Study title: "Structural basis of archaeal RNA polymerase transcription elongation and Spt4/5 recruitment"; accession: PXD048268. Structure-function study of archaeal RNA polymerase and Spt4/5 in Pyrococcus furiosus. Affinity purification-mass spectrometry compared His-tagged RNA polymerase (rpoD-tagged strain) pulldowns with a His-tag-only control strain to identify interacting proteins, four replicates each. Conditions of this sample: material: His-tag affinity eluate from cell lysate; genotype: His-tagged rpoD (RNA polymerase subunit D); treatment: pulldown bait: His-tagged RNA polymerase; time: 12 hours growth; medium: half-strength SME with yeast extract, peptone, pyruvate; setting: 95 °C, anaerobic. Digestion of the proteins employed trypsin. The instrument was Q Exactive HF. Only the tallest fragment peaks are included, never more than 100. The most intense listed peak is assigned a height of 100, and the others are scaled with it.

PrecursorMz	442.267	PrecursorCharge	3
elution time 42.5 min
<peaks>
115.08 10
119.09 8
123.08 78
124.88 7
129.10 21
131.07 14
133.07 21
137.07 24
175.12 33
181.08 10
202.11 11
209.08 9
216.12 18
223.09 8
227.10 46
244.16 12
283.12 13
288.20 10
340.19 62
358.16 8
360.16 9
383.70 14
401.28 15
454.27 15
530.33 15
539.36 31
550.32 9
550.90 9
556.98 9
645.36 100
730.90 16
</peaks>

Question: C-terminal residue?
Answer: Arginine [R].

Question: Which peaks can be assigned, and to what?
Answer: y1 (175.12), y2 (288.20), y3 (401.28), y4 (530.33), y5 (645.36), b4 (454.27), b5-NH3 (550.32), int(PEI) (340.19), int(IDE) (358.16)

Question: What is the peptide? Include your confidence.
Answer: KVPEIIDELIR, 99%

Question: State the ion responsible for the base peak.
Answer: What appears at m/z 645.36 is y5, namely the last 5 residues (DELIR), charge 1+.